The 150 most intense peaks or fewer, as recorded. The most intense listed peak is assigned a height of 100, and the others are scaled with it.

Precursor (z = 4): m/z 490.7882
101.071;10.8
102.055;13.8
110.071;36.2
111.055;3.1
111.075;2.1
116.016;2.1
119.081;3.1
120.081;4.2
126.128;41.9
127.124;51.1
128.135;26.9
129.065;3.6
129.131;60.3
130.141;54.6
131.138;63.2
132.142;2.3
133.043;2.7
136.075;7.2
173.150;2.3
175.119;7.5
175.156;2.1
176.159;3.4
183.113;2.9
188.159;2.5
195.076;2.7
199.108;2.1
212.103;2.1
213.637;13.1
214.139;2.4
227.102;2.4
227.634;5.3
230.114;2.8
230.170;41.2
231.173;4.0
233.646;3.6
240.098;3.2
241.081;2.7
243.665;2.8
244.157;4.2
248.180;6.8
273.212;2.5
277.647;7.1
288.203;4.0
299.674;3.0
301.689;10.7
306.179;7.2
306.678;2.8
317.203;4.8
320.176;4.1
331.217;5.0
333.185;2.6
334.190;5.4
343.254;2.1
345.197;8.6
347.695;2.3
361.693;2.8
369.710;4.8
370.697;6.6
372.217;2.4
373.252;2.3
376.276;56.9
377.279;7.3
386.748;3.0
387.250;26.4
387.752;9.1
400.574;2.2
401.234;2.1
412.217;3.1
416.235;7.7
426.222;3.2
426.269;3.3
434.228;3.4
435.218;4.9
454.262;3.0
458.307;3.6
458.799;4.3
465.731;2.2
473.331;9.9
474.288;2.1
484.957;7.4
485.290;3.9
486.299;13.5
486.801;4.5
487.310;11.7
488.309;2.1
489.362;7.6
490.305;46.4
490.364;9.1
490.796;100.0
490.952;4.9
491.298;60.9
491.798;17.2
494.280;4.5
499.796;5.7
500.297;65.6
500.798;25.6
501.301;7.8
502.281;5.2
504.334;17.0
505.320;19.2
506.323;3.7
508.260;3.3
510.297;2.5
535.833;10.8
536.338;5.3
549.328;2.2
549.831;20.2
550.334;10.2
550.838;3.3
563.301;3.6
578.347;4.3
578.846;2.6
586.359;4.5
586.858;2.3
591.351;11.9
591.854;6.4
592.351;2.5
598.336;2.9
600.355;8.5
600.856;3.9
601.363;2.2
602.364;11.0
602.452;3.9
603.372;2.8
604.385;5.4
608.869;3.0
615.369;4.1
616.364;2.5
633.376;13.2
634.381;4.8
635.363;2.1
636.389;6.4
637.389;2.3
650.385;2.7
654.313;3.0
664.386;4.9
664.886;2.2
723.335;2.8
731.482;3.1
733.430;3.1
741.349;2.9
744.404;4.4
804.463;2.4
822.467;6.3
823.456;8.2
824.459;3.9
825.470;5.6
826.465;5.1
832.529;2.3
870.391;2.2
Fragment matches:
101.071: Q immonium
102.055: E immonium
126.128: tag reporter
127.124: tag reporter
128.135: tag reporter
129.131: tag reporter
130.141: tag reporter
131.138: tag reporter
132.142: tag reporter M+1
230.170: intact tag
231.173: intact tag M+1
244.157: y2-NH3++
273.212: a1+
372.217: y4-H2O++
376.276: y1+
377.279: y1+ M+1
387.250: b3++
387.752: b3++ M+1
416.235: b2+
487.310: y2-NH3+
488.309: y2-NH3+ M+1
500.297: b5++
500.798: b5++ M+1
501.301: b5++ M+2
504.334: y2+
549.831: b6++
550.334: b6++ M+1
550.838: b6++ M+2
591.351: b7-H2O++
591.854: b7-H2O++ M+1
592.351: b7-H2O++ M+2
600.355: b7++
600.856: b7++ M+1
601.363: b7++ M+2
615.369: y3-H2O+
633.376: y3+
634.381: y3+ M+1
664.386: b8++
664.886: b8++ M+1
744.404: y4-NH3+
Best hit: [TMT6plex]-ADK[TMT6plex]PEVTQEQK[TMT6plex] [very high]
Formula: C77[13C]12H149N18[15N]3O27
Precursor error: -0.4 ppm
Share of listed intensity explained: 50%
Bond coverage: 8 of 10
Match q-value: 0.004
Neutral mass: 1959.124 Da
Residues the ladder does not order: A1-D2, P4-E5

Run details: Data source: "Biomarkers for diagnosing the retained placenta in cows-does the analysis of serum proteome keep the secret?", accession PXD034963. Source organism: Bos taurus. Recorded for this sample: material: serum; time: 12-24 h after calving; mixed groups: retained placenta and physiologic puerperium samples plus pooled internal standard. Protein cleavage by trypsin. Mass spectrometer: Q Exactive.